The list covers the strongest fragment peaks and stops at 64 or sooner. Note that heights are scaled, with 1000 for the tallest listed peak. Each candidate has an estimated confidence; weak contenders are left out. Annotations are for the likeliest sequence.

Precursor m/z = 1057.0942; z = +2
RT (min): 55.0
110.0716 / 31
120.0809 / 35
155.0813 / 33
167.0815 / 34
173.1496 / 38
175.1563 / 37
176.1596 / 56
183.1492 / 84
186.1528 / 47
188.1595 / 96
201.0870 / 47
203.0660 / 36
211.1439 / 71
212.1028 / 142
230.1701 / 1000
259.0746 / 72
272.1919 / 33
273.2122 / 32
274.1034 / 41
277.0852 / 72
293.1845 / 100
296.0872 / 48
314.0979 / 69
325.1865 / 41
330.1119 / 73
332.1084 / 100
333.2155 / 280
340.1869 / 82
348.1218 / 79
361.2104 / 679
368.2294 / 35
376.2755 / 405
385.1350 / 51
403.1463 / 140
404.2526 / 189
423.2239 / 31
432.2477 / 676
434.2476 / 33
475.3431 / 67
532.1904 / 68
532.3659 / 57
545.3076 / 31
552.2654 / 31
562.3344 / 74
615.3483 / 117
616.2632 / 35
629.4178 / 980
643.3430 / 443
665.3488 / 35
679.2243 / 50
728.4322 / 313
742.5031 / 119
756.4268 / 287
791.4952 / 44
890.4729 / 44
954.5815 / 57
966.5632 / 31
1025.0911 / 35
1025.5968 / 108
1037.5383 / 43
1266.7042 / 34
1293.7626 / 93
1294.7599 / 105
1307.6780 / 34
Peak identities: 376.2755 y_1 | 475.3431 y_2 | 532.3659 y_3 | 629.4178 y_4 | 742.5031 y_5 | 361.2104 b_1 | 432.2477 b_2 | 643.3430 b_4 | 756.4268 b_5 | 966.5632 b_7 | 954.5815 y_7-64 | 1293.7626 y_10-64 | 1307.6780 b_10-64 | 333.2155 a_1 | 404.2526 a_2 | 615.3483 a_4 | 728.4322 a_5 | 1025.0911 precursor-64^2+ | 155.0813 int(PG) | 183.1492 int(IP-28) | 211.1439 int(IP) | 212.1028 int(PN) | 259.0746 int(EM[Oxidation]-18) | 277.0852 int(EM[Oxidation]) | 325.1865 int(PNI) | 340.1869 int(PLE) | 616.2632 int(PLEM[Oxidation]E) | 230.1701 whole tag | 1294.7599 y_10-64 M+1
Best candidate: [TMT6plex]-MAPNIPLEM[Oxidation]ELPGVK[TMT6plex]
Chance of being right: 99%
PTMs: a TMT 6/10/11-plex tag on the N-terminus, oxidation on M9 and a TMT 6/10/11-plex tag on K15
Chemical formula: C89[13C]8H163N19[15N]2O26S2
Monoisotopic mass: 2112.1729 Da
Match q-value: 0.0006
Source protein: PDZ and LIM domain protein 3 (Pdlim3, A0A1B0GSX6)
Location: 170-184
Order taken from the database: P3-N4, P6-L7, E8-E10

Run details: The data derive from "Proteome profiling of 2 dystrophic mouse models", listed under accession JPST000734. Sample from Mus musculus. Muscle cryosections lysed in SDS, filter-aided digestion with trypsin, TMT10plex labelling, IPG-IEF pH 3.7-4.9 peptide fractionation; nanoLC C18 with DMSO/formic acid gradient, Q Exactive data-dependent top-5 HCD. Experimental condition: strain: C57BL/6 background; material: tibialis anterior muscle; health: mixed: healthy and Duchenne muscular dystrophy models; multiplexed genotypes: wild type, mdx, mdx52 (3 mice each); fraction: IEF fraction 58. Proteins were cut into peptides with trypsin. The measurements used Q Exactive as the mass spectrometer and HCD for fragmentation.